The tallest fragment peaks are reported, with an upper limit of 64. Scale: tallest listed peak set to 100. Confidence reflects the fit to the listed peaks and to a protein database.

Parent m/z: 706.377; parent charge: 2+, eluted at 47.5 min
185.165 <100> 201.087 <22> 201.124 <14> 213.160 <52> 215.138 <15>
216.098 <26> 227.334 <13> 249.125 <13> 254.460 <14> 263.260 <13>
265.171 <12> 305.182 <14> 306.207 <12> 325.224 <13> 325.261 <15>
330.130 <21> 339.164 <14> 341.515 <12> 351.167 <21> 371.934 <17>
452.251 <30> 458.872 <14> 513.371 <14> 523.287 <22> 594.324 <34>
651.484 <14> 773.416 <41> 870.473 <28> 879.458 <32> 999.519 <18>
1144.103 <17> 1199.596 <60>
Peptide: LVAEEYLAAFTGK, probability 0.99
Elemental formula: C66H102N14O20; Bonds covered: 7 of 12; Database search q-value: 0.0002; Protein: Glutamate racemase (murI, Q8KFN8); Organism: Chlorobaculum tepidum; Order not shown by the fragments: L1-V2, A3-E4, Y6-L7, T11-K13
Fragment ions:
mz,ion
185.165,a2
201.087,internal AE
213.160,b2
249.125,internal FT
305.182,y3
330.130,internal AEE
452.251,y4
523.287,y5
594.324,y6
870.473,y8
999.519,y9
1199.596,y11

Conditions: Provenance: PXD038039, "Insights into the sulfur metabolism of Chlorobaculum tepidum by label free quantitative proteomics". Taxonomy: Chlorobaculum tepidum TLS. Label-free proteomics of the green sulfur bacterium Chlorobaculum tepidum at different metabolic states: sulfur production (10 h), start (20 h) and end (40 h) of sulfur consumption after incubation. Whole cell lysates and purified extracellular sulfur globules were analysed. Recorded for this sample: material: extracellular sulfur globules; time: 40 hours post incubation. The sample was digested using trypsin. Tandem mass spectra were obtained by HCD.